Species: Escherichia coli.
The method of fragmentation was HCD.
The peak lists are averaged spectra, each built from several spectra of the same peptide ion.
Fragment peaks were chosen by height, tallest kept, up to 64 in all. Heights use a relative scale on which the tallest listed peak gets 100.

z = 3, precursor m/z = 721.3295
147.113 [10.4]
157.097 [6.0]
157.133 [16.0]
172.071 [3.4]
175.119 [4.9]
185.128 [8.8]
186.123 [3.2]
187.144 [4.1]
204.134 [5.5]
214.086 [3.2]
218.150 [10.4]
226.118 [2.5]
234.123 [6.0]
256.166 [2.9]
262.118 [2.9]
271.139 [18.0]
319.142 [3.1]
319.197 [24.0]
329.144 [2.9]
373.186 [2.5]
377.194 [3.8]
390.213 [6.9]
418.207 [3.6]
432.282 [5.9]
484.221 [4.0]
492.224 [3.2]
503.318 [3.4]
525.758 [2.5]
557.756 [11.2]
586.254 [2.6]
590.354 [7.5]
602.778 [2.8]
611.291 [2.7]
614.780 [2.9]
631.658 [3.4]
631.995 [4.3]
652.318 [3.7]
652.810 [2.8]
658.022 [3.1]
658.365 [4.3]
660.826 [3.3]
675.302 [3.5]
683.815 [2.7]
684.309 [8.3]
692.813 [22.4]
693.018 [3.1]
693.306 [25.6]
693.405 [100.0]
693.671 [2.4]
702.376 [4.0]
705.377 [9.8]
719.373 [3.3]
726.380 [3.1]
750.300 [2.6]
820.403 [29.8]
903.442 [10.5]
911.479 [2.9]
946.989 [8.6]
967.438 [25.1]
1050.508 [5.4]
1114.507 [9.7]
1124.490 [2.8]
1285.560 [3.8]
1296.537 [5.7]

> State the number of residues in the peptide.
The peptide is 20 residues long.

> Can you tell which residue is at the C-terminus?
Lysine, i.e. K.

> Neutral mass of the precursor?
It is 2160.967 Da, since (m/z − 1.00728) × 3 gives that value.

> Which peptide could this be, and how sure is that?
VDSSM[Oxidation]NKVGNFM[Oxidation]DDSAITAK (0.99)

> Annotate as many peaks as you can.
| m/z | ion |
|---|---|
| 147.113 | y1+ |
| 218.150 | y2+ |
| 271.139 | internal VGN |
| 319.142 | internal GNF |
| 319.197 | y3+ |
| 418.207 | internal VGNF |
| 432.282 | y4+ |
| 484.221 | y9++ |
| 503.318 | y5+ |
| 525.758 | y10-CH4SO++ |
| 557.756 | y10++ |
| 586.254 | b6-CH4SO+ |
| 590.354 | y6+ |
| 614.780 | y11++ |
| 683.815 | y13-H2O++ |
| 684.309 | y13-NH3++ |
| 705.377 | y7+ |
| 820.403 | y8+ |
| 903.442 | y9-CH4SO+ |
| 967.438 | y9+ |
| 1050.508 | y10-CH4SO+ |
| 1114.507 | y10+ |
| 1285.560 | y12+ |

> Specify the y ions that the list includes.
y1, y2, y3, y4, y5, y6, y7, y8, y9, y10, y11 and y12.

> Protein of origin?
Osmotically-inducible protein Y (osmY, P0AFH8), residues 43 to 62.